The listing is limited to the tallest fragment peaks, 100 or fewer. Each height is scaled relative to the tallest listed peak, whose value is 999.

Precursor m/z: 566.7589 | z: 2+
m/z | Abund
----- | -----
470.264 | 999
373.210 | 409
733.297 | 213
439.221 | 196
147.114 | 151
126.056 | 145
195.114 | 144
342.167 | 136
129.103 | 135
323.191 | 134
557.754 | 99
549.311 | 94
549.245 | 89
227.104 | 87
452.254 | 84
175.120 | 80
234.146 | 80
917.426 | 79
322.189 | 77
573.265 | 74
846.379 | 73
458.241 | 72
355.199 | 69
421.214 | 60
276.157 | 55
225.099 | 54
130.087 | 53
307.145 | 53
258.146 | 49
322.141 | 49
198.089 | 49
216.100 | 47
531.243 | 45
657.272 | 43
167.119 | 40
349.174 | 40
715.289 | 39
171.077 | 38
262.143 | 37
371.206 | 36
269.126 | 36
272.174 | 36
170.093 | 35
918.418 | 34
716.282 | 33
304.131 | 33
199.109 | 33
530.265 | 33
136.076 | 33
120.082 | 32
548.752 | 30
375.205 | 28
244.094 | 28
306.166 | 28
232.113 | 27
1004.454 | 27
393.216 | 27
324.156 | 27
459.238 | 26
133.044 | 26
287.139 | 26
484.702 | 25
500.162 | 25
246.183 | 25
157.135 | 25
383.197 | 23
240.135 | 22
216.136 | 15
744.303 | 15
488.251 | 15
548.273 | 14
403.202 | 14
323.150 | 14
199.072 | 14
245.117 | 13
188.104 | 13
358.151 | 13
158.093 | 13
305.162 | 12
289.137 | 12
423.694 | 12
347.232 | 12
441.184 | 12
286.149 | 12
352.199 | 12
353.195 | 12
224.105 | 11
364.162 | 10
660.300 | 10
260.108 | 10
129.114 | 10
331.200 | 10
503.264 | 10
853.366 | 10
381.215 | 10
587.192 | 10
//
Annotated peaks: [(147.11, "y1 +K"), (234.15, "y2 +S"), (371.21, "y3 +H"), (458.24, "y4 +S"), (573.27, "y5 +D"), (733.30, "y6 +C(+57.02)"), (846.38, "y7 +L"), (423.69, "y7^2"), (917.43, "y8 +A"), (1004.45, "y9 +S"), (216.10, "b2 +QS"), (287.14, "b3 +A"), (129.10, "y1-H2O"), (130.09, "y1-NH3"), (216.14, "y2-H2O"), (353.20, "y3-H2O"), (715.29, "y6-H2O"), (716.28, "y6-NH3"), (358.15, "y6-H2O^2"), (198.09, "b2-H2O"), (199.07, "b2-NH3"), (269.13, "b3-H2O"), (383.20, "b4-NH3"), (657.27, "b6-H2O"), (744.30, "b7-H2O"), (441.18, "b8-H2O^2"), (484.70, "b9-H2O^2"), (188.10, "a2"), (557.75, "p-H2O^2"), (500.16, "int C(+57.02)DSH"), (133.04, "Imm-C(cam)")]
Likeliest peptide: QSALC(+57.02)DSHSK
Confidence in the match: secure
PTMs: carbamidomethylation on C5; Formula: C44H73N15O18S; Error: +4.7 ppm; Share of listed intensity explained: 28%; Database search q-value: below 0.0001

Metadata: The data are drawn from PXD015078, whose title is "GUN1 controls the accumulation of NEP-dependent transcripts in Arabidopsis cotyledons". The biological material was derived from Arabidopsis thaliana. The sample: strain: Col-0; genotype: wild type; material: seedlings (cotyledons); treatment: lincomycin; time: 6 days after sowing; extract: soluble protein fraction. Proteins were cut into peptides with trypsin. Acquisition was done on Q Exactive.